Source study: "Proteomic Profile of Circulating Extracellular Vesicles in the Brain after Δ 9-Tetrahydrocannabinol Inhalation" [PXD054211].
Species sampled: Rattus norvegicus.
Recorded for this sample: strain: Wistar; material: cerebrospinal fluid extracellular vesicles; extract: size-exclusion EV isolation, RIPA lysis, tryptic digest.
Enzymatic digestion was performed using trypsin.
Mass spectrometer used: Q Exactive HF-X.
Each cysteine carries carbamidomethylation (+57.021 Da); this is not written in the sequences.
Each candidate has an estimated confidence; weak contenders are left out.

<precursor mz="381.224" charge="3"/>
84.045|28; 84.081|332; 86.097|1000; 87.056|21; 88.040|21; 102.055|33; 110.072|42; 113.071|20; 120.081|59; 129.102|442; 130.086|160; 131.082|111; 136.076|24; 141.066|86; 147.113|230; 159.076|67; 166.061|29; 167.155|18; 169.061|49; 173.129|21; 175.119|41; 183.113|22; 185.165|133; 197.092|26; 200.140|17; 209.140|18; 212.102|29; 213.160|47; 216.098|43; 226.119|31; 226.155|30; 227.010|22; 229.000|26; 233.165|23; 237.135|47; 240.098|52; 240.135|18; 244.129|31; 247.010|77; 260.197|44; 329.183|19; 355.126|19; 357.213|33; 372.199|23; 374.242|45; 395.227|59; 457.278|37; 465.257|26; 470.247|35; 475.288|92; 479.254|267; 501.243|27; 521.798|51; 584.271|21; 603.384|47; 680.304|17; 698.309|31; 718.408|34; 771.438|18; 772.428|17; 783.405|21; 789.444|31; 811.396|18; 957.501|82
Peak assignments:
84.08	imm(K-NH3)
86.10	imm(L/I)
87.06	imm(N)
88.04	imm(D)
113.07	internal S[Dehydrated]A-CO
129.10	y(1)-H2O
130.09	y(1)-NH3
141.07	internal S[Dehydrated]A
147.11	y(1)
183.11	internal LS[Dehydrated]
185.17	a(2)
212.10	internal S[Dehydrated]AA
213.16	b(2)
216.10	internal TN
244.13	internal DK
260.20	y(2)
329.18	internal TNI
357.21	y(3)-NH3
374.24	y(3)
395.23	y(7)++
457.28	y(4)-H2O
465.26	y(9)++
475.29	y(4)
521.80	y(10)++
603.38	y(5)
718.41	y(6)
771.44	y(7)-H2O
789.44	y(7)
Interpretation: VLS[Dehydrated]AADKTNIK
Assignment confidence: 0.90
Intensity explained: 68%
Bond coverage: 9 of 10
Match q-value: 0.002
Neutral mass: 1140.650 Da